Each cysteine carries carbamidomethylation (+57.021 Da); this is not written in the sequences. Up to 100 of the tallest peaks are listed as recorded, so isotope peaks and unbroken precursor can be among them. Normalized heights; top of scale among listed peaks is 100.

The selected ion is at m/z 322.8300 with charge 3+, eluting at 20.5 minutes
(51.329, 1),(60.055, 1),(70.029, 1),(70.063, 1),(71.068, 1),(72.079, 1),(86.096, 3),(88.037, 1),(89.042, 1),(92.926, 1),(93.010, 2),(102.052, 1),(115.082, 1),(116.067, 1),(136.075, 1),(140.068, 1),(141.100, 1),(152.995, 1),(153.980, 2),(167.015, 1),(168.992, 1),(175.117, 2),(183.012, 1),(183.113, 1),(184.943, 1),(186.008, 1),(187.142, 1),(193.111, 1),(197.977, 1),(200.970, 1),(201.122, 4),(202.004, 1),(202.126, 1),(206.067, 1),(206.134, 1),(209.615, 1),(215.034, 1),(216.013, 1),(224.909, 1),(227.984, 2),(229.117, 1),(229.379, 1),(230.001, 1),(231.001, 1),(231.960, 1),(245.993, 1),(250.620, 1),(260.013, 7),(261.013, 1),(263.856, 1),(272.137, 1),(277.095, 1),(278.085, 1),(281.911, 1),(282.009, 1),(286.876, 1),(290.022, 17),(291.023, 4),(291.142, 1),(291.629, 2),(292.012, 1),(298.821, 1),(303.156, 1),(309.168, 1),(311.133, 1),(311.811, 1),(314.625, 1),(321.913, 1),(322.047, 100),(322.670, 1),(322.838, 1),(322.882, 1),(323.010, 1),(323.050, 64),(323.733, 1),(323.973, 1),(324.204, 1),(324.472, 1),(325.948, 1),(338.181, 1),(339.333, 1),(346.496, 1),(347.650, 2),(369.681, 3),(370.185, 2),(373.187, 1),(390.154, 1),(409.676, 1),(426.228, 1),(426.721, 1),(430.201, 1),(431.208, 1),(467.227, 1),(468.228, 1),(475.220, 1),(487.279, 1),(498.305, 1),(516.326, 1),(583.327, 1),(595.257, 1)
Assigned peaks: 175.117 is y1 | 338.181 is y2 | 467.227 is y3 | 291.629 is y4++ | 369.681 is y5++ | 426.228 is y6++ | 229.117 is b2 | 193.111 is b3++ | 88.037 is a1 | 201.122 is a2 | 86.096 is imm. L/I | 136.075 is imm. Y | 202.126 is a2 isotope | 370.185 is y5++ isotope
Peptide matches:
1) DLRDEYR (strong, 90%)
Modified residues: none
Formula: C40H63N13O15
Monoisotopic mass: 965.4567 Da
Intensity explained: 9%
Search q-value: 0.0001
Order not fixed by the main ion series: none

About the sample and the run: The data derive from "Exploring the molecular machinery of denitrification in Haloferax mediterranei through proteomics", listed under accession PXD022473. Organism(s): Haloferax mediterranei ATCC 33500. Recorded for this sample: strain: R-4 (ATCC 33500); material: membrane fraction (detergent micelles); genotype: wild type; treatment: anaerobic with 50 mM nitrate (denitrifying); time: 6 days anaerobic incubation; medium: 20% salt water with 0.5% yeast extract; extract: Triton X-100 solubilised membrane proteins; method: reversed-phase peptide LC, positive ESI QTOF, Auto MS/MS. Proteolytic enzyme: trypsin. The spectra were recorded with CID fragmentation.